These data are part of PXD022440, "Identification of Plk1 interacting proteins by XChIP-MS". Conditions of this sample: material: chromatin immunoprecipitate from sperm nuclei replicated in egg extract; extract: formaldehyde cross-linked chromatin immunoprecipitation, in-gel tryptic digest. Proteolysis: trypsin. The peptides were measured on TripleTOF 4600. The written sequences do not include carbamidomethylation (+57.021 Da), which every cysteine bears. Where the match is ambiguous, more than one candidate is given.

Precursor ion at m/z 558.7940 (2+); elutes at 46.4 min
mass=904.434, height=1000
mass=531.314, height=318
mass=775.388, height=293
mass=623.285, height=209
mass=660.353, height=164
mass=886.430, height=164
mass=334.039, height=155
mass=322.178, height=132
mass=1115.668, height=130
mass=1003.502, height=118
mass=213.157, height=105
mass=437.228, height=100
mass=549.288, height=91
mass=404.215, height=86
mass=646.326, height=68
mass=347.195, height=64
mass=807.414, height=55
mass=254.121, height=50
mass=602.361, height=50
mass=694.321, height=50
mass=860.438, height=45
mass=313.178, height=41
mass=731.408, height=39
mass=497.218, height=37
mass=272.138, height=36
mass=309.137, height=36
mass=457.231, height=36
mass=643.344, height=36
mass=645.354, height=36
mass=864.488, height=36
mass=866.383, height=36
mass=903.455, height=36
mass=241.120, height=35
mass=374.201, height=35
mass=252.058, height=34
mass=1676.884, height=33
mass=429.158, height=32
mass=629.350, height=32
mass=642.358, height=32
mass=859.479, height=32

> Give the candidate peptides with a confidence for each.
LVEDEPSSIK (99%)

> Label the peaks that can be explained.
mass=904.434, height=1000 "y8"
mass=531.314, height=318 "y5"
mass=775.388, height=293 "y7"
mass=623.285, height=209 "?"
mass=660.353, height=164 "y6"
mass=886.430, height=164 "y8-H2O"
mass=334.039, height=155 "?"
mass=322.178, height=132 "?"
mass=1115.668, height=130 "?"
mass=1003.502, height=118 "y9"
mass=213.157, height=105 "b2"
mass=437.228, height=100 "?"
mass=549.288, height=91 "?"
mass=404.215, height=86 "?"
mass=646.326, height=68 "?"
mass=347.195, height=64 "?"
mass=807.414, height=55 "?"
mass=254.121, height=50 "?"
mass=602.361, height=50 "?"
mass=694.321, height=50 "?"
mass=860.438, height=45 "?"
mass=313.178, height=41 "?"
mass=731.408, height=39 "?"
mass=497.218, height=37 "?"
mass=272.138, height=36 "?"
mass=309.137, height=36 "?"
mass=457.231, height=36 "b4"
mass=643.344, height=36 "?"
mass=645.354, height=36 "?"
mass=864.488, height=36 "?"
mass=866.383, height=36 "?"
mass=903.455, height=36 "?"
mass=241.120, height=35 "?"
mass=374.201, height=35 "?"
mass=252.058, height=34 "?"
mass=1676.884, height=33 "?"
mass=429.158, height=32 "?"
mass=629.350, height=32 "?"
mass=642.358, height=32 "y6-H2O"
mass=859.479, height=32 "?"

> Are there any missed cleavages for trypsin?
None present.

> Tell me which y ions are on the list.
y5, y6, y7, y8 and y9.